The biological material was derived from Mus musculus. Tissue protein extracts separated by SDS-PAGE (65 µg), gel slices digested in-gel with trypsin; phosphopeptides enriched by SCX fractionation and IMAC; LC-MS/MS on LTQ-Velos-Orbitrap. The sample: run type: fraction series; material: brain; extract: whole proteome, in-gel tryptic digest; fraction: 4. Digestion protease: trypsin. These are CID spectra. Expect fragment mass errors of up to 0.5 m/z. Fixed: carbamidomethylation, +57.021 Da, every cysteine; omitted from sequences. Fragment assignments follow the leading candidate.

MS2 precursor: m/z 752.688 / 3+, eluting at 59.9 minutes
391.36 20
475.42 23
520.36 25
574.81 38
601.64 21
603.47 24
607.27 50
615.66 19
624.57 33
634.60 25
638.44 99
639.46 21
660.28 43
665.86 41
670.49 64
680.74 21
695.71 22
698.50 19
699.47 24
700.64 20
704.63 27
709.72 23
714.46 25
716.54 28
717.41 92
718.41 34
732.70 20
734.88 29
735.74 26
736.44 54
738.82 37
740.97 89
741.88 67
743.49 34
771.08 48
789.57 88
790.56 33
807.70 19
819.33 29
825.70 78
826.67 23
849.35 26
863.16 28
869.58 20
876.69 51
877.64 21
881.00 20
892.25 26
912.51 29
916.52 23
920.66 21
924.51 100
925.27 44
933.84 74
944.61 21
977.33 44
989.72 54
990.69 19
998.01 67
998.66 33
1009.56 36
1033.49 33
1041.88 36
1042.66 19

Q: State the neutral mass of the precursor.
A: The expression (m/z − 1.00728) × 3 evaluates to 2255.042 Da.

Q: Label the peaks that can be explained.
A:
825.70 b14++
933.84 b16++
736.44 y6
607.27 y5
977.33 b17++
574.81 b10++
1041.88 b18++
1009.56 y8
624.57 b11++
704.63 b12++
849.35 y7
520.36 y4
920.66 b8
391.36 y3

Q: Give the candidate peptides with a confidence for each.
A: KNNADTLYEVVCLESESER, 99%

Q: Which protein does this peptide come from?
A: Rab GTPase-activating protein 1 (Rabgap1, A2AWA9), residues 460 to 478.